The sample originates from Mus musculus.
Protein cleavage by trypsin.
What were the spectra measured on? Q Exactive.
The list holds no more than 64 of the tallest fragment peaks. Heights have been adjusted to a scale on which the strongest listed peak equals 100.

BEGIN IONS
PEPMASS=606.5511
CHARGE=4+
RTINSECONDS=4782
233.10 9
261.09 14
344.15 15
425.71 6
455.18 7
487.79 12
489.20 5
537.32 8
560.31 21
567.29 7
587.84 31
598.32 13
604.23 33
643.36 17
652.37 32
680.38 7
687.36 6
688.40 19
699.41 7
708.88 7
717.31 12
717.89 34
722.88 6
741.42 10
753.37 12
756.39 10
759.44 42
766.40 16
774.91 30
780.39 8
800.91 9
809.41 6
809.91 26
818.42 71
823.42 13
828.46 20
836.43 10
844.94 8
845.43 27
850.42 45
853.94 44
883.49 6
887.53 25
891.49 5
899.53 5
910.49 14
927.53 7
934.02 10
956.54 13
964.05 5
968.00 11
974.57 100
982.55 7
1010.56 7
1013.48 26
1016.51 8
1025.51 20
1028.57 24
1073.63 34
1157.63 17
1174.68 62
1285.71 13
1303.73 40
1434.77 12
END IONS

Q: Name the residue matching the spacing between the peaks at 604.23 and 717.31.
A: A residue mass of 113.08, that of leucine or isoleucine (L/I), matches the observed gap of 113.08.

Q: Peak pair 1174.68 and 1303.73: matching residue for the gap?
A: Gap: 129.05 | Match: glutamate (E) | Residue mass: 129.04

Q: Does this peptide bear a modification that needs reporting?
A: Nope.

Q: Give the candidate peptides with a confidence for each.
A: MEIDDLASNMETVSKAKGNLEK (very strong)

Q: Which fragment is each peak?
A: a_2 at 233.10, b_2 at 261.09, internal IDD at 344.15, y_9 2+ at 487.79, b_4 at 489.20, y_10 2+ at 537.32, y_5 at 560.31, y_11 2+ at 587.84, b_5 at 604.23, y_12-H2O 2+ at 643.36, y_12 2+ at 652.37, y_6 at 688.40, y_13-H2O 2+ at 708.88, b_6 at 717.31, y_13 2+ at 717.89, y_7-H2O at 741.42, y_7 at 759.44, y_14-NH3 2+ at 766.40, y_14 2+ at 774.91, y_15-H2O 2+ at 809.41, y_15-NH3 2+ at 809.91, y_15 2+ at 818.42, y_16-H2O 2+ at 844.94, y_16-NH3 2+ at 845.43, y_16 2+ at 853.94, y_8 at 887.53, y_17 2+ at 910.49, y_18 2+ at 968.00, y_9 at 974.57, y_19-H2O 2+ at 1016.51, y_19 2+ at 1025.51, y_10 at 1073.63, y_11 at 1174.68, y_12-H2O at 1285.71, y_12 at 1303.73, y_13 at 1434.77

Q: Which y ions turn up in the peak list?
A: y5, y6, y7, y8, y9, y10, y11, y12, y13, y14, y15, y16, y17, y18 and y19.

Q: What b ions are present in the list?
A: b2, b4, b5 and b6.

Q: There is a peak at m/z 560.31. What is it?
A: Ion: y_5. m/z: 560.31. Corresponds to the last 5 residues (GNLEK), charge 1+.